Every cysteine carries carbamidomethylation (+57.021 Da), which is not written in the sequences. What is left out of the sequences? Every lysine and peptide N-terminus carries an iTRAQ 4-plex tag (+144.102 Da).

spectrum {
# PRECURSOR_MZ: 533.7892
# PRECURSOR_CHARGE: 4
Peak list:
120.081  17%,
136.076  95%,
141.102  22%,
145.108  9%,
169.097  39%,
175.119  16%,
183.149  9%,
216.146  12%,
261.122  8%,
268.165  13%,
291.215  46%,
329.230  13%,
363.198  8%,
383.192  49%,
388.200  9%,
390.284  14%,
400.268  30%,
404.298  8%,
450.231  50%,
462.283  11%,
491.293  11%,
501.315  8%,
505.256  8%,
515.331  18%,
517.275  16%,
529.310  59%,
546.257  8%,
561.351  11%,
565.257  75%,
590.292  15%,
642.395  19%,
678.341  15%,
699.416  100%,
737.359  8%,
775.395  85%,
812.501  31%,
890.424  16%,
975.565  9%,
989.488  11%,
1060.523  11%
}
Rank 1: AIAELGIYPAVDPLDSTSR
Match confidence: 99%
Elemental formula: C92[13C]3H154N23[15N]O31
Error: -0.3 ppm
Intensity explained: 81%
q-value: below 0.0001
Protein's organism: Mus musculus
Observed mass: 2131.128 Da
Order taken from the database: T17-S18
Assignments: 136.076 (Y immonium); 141.102 (int PA-CO); 145.108 (whole tag); 169.097 (int PA); 175.119 (y1); 216.146 (b1); 261.122 (int YP); 268.165 (int PAV); 329.230 (b2); 363.198 (y3); 383.192 (int PAVD); 388.200 (y7(2+)); 400.268 (b3); 450.231 (y4); 501.315 (a4); 529.310 (b4); 565.257 (y5); 642.395 (b5); 678.341 (y6); 699.416 (b6); 737.359 (y14-NH3(2+)); 775.395 (y7); 812.501 (b7); 890.424 (y8); 975.565 (b8); 989.488 (y9); 1060.523 (y10)

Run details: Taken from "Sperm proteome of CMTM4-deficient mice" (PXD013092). The specimen is from Mus musculus. Sample conditions: material: sperm; itraq mix: Cmtm4 knockout and wild type. The peptides come from proteins digested with trypsin. The instrument used was Q Exactive.